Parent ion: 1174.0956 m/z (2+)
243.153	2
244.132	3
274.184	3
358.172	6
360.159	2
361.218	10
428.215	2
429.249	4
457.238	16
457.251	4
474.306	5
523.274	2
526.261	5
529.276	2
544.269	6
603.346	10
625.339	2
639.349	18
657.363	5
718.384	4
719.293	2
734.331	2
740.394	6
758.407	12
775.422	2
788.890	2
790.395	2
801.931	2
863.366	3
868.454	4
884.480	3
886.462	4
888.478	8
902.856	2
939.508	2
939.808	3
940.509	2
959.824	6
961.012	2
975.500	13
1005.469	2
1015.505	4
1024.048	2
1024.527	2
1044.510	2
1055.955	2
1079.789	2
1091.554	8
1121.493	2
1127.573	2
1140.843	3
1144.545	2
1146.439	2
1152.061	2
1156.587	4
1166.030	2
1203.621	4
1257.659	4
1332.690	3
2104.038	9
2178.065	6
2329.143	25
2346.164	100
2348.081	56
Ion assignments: 274.184 is y2 +VR | 361.218 is y3 +S | 474.306 is y4 +L | 603.346 is y5 +E | 718.384 is y6 +D | 888.478 is y8 +GL | 975.500 is y9 +S | 1203.621 is y11 +LD | 1332.690 is y12 +E | 2104.038 is y19 | 244.132 is b2 +[Carbamidomethyl]-SV | 358.172 is b3 +N | 457.238 is b4 +V | 544.269 is b5 +S | 657.363 is b6 +L | 758.407 is b7 +T | 886.462 is b8 +Q | 1015.505 is b9 +E | 1144.545 is b10 +E | 526.261 is b5-H2O | 639.349 is b6-H2O | 740.394 is b7-H2O | 868.454 is b8-H2O
Likeliest peptide: [Carbamidomethyl]-SVNVSLTQEELDSGLDELSVR (confidence 75%)
Observed mass: 2346.177 Da

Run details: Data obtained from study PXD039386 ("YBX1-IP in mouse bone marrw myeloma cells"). Taxonomy: Mus musculus. Sample details: material: bone marrow myeloma cells; treatment: immunoprecipitation with anti-YBX1 antibody; extract: YBX1 immunoprecipitate, in-gel trypsin digest. Proteolytic enzyme: trypsin. Instrument: Q Exactive HF; fragmentation: CID.